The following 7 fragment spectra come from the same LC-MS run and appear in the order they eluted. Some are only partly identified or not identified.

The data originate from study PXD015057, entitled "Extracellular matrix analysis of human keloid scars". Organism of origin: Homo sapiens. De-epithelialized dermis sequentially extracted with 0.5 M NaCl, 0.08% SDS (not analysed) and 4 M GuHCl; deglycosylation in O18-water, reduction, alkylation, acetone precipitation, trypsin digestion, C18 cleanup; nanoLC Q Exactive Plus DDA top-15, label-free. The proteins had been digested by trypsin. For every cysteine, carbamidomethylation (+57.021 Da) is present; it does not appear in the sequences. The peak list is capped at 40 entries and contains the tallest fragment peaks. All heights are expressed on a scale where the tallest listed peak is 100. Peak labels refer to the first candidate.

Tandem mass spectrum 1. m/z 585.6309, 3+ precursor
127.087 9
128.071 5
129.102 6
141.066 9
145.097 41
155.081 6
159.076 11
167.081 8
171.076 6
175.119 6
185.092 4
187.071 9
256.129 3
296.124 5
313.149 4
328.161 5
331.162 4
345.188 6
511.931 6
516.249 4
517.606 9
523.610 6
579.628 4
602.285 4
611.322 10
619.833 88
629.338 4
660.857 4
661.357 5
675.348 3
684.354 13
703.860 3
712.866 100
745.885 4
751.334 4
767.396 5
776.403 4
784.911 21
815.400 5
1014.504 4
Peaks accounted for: -
What it could be: unassigned
Observed mass: 1753.871 Da

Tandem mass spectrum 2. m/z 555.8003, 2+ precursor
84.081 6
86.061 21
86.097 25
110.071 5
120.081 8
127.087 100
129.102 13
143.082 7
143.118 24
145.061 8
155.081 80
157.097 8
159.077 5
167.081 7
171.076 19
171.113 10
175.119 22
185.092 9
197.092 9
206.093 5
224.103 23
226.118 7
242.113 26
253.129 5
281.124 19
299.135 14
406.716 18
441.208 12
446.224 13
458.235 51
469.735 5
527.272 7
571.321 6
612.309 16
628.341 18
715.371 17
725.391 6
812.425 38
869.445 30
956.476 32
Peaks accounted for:
ion	m/z
L/I immonium	86.097
a2	143.118
b2	171.113
y1	175.119
y4-NH3	441.208
y4	458.235
y6	612.309
y7	725.391
What it could be:
* GISGAIGPP[+15.9949]GP[+15.9949]R: 0.40
* other: 0.60
Observed mass: 1109.586 Da

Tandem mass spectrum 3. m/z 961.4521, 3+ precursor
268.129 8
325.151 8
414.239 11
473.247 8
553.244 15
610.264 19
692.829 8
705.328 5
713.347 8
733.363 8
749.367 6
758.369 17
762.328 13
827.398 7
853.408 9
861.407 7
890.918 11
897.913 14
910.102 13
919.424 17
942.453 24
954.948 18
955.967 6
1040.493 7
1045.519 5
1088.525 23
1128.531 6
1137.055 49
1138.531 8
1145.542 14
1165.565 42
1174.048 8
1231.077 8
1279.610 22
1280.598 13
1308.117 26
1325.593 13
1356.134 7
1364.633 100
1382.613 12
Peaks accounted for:
ion	m/z
b3	268.129
b4	325.151
y5	473.247
b6	553.244
b7	610.264
y15²⁺	692.829
y9	827.398
b10	861.407
y19²⁺	890.918
y30³⁺	910.102
y20²⁺	919.424
y31³⁺	942.453
y21²⁺	954.948
b12	1045.519
y24²⁺	1088.525
y25-NH3²⁺	1128.531
y25²⁺	1137.055
y26²⁺	1165.565
y27²⁺	1231.077
y28²⁺	1279.610
y14-NH3	1280.598
y29²⁺	1308.117
y30-NH3²⁺	1356.134
y30²⁺	1364.633
What it could be:
* GPP[+15.9949]GPMGPPGLAGPP[+15.9949]GESGREGAPGAEGSPGR: 0.35
* other: 0.65
Observed mass: 2881.334 Da

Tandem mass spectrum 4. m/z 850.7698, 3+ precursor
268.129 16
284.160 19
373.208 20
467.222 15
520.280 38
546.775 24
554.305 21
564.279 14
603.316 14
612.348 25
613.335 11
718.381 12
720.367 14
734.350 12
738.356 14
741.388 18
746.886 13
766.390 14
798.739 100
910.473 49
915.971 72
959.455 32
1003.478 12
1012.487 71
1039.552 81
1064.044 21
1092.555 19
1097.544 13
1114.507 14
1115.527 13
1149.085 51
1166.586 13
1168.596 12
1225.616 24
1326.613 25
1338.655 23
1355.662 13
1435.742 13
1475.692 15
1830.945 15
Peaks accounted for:
ion	m/z
int. GPP[+15.9949]	268.129
int. P[+15.9949]GL	284.160
int. P[+15.9949]GPAGA	467.222
y10²⁺	520.280
y6	612.348
y14²⁺	718.381
b9	720.367
y7	741.388
y15²⁺	746.886
y25³⁺	766.390
y26³⁺	798.739
y19²⁺	915.971
y10	1039.552
y23²⁺	1064.044
y24²⁺	1092.555
b14-H2O	1097.544
y25²⁺	1149.085
y11	1168.596
y12	1225.616
y14	1435.742
y19	1830.945
What it could be:
* VGPP[+15.9949]GPAGAP[+15.9949]GPAGPLGEP[+15.9949]GKEGPP[+15.9949]GLR: 0.35
* other: 0.65
Observed mass: 2549.288 Da

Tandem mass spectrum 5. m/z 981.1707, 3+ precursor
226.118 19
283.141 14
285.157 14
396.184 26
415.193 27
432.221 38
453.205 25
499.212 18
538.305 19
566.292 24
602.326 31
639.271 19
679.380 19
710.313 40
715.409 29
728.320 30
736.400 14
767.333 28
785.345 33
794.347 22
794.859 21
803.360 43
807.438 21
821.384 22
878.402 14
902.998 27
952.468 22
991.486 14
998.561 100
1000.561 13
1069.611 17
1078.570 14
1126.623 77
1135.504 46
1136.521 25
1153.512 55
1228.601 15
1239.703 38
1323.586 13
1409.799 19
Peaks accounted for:
ion	m/z
int. PQ	226.118
int. GPQ	283.141
y4-NH3	415.193
y4	432.221
b6	499.212
y6	602.326
b8-H2O	639.271
b9-H2O	710.313
y7	715.409
b9	728.320
b10-H2O	767.333
b10	785.345
y10	998.561
y11	1069.611
y12	1126.623
b14-H2O	1135.504
b14	1153.512
y13	1239.703
y15	1409.799
What it could be:
* GPSGEAGTAGPP[+15.9949]GTPGPQGLLGAP[+15.9949]GILGLP[+15.9949]GSR: 0.25
* GPSGEAGTAGPPGTP[+15.9949]GPQGLLGAP[+15.9949]GILGLP[+15.9949]GSR: 0.10
* other: 0.65
Positional isomers that this scan does not fully resolve.
Observed mass: 2940.490 Da

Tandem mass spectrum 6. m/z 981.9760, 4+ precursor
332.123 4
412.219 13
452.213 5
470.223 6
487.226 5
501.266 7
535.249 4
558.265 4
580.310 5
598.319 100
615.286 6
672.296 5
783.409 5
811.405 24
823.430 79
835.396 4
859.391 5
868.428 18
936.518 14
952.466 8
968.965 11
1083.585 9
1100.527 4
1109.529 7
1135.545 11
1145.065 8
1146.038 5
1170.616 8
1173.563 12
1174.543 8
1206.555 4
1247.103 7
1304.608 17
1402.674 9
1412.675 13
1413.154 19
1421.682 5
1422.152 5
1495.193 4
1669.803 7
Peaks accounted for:
ion	m/z
y7²⁺	412.219
int. PPQE	452.213
b5	487.226
y4	501.266
int. PP[+15.9949]GPP[+15.9949]G	535.249
b6	558.265
y5-H2O	580.310
y5	598.319
b7	615.286
a9	783.409
b9	811.405
y7	823.430
b19²⁺	835.396
b10	868.428
y8	936.518
b22²⁺	968.965
y9	1083.585
b25-H2O²⁺	1100.527
b25²⁺	1109.529
b13	1135.545
y10	1170.616
b27²⁺	1173.563
b28²⁺	1247.103
b29²⁺	1304.608
b16	1402.674
b31-NH3²⁺	1413.154
b32²⁺	1495.193
b19	1669.803
What it could be:
* GRTGDAGPVGPP[+15.9949]GPP[+15.9949]GPP[+15.9949]GPP[+15.9949]GPPSAGFDFSFLPQPPQEK: 0.65
* other: 0.35
Observed mass: 3923.875 Da

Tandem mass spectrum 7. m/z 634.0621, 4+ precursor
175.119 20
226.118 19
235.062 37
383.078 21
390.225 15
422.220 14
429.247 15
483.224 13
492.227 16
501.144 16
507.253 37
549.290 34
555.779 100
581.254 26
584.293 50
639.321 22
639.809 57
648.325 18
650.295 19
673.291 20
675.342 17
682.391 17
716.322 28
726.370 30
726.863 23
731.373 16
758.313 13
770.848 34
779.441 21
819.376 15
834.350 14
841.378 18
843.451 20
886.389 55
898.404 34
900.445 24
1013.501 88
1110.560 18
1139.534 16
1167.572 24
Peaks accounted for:
ion	m/z
y1	175.119
int. GPA	226.118
y8²⁺	422.220
b11-H2O²⁺	483.224
b11²⁺	492.227
y10²⁺	507.253
y11²⁺	555.779
y12²⁺	584.293
y13-H2O²⁺	639.321
y13-NH3²⁺	639.809
y13²⁺	648.325
y6	675.342
b8	716.322
y15²⁺	726.370
b10	886.389
y9	900.445
y10	1013.501
y11	1110.560
b13	1139.534
y12	1167.572
What it could be:
* GDTGAKGEP[+15.9949]GPVGVQGPP[+15.9949]GPAGEEGKR: 0.40
* other: 0.60
Observed mass: 2532.219 Da